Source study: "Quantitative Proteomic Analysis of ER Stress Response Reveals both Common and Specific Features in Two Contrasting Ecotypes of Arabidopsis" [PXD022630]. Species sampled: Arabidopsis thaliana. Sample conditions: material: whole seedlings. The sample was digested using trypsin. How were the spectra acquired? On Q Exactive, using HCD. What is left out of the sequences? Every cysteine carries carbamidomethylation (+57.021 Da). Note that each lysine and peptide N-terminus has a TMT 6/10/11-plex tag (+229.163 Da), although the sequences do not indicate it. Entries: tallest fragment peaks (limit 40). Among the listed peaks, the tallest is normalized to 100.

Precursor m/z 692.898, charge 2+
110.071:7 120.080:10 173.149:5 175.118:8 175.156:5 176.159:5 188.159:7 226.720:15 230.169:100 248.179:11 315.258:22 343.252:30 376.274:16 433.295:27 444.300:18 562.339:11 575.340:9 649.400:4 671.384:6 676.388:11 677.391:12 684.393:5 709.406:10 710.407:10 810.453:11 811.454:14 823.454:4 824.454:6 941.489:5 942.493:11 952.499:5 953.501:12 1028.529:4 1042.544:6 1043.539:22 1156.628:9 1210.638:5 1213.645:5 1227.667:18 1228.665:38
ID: LTMTFEGK (secure, 99%)
Chemical formula: C57[13C]8H107N11[15N]2O17S | Calculated mass: 1383.7838 Da | Matched intensity: 55% | From protein: Cytosolic isocitrate dehydrogenase [NADP] (CICDH, Q9SRZ6) | Taxon: Arabidopsis thaliana | Measured neutral mass: 1383.781 Da
Marked peaks: 120.080 is imm F; 230.169 is intact tag; 315.258 is a1; 343.252 is b1; 376.274 is y1; 433.295 is y2; 444.300 is b2; 562.339 is y3; 575.340 is b3; 676.388 is b4; 709.406 is y4; 810.453 is y5; 823.454 is b5; 941.489 is y6; 952.499 is b6; 1042.544 is y7